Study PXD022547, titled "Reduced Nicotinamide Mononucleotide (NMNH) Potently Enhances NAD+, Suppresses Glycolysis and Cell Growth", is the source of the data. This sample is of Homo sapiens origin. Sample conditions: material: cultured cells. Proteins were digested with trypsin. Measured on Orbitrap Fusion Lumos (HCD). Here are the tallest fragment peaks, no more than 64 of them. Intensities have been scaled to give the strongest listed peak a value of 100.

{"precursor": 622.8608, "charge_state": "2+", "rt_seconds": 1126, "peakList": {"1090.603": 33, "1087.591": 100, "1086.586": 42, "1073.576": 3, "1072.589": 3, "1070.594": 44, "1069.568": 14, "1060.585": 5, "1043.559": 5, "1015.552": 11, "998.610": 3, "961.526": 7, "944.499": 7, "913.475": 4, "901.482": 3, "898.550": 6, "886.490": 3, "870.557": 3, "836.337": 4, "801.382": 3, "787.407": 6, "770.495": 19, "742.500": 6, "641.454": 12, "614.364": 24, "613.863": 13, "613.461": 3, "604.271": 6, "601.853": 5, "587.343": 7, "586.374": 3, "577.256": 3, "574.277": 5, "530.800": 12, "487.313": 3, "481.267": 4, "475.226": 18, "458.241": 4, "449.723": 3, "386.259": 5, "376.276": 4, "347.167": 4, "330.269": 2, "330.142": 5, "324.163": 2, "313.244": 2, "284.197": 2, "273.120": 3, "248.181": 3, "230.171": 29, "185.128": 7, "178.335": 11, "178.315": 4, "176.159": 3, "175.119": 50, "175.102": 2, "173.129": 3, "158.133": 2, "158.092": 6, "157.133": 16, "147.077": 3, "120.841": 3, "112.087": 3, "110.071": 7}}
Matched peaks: [(175.12, "y1"), (347.17, "y3"), (475.23, "y4"), (604.27, "y5"), (961.53, "y6"), (481.27, "y6²⁺"), (1060.59, "y7"), (530.80, "y7²⁺"), (587.34, "y8²⁺"), (185.13, "b2"), (284.20, "b3"), (641.45, "b4"), (770.50, "b5"), (898.55, "b6"), (158.09, "y1-NH3"), (273.12, "y2-NH3"), (330.14, "y3-NH3"), (944.50, "y6-NH3"), (1043.56, "y7-NH3"), (157.13, "a2"), (613.46, "a4"), (742.50, "a5"), (870.56, "a6"), (586.37, "VK[TMT6plex]E internal"), (112.09, "imm. R-NH3"), (230.17, "intact tag")]
Candidate sequences:
* ALVK[TMT6plex]EQGDR | 0.99
Mods: a TMT 6/10/11-plex tag on K4 | Elemental formula: C50[13C]4H94N15[15N]O17 | Calculated monoisotopic mass: 1243.7087 Da | Mass error: -1.4 ppm | Explained intensity: 39% | Backbone bonds with an ion: 7 of 8 | Protein match: Coronin-1B (CORO1B, Q9BR76) | Location: 465-473 | Species: Homo sapiens | Neutral mass: 1243.707 Da | Order not shown by the fragments: G7-D8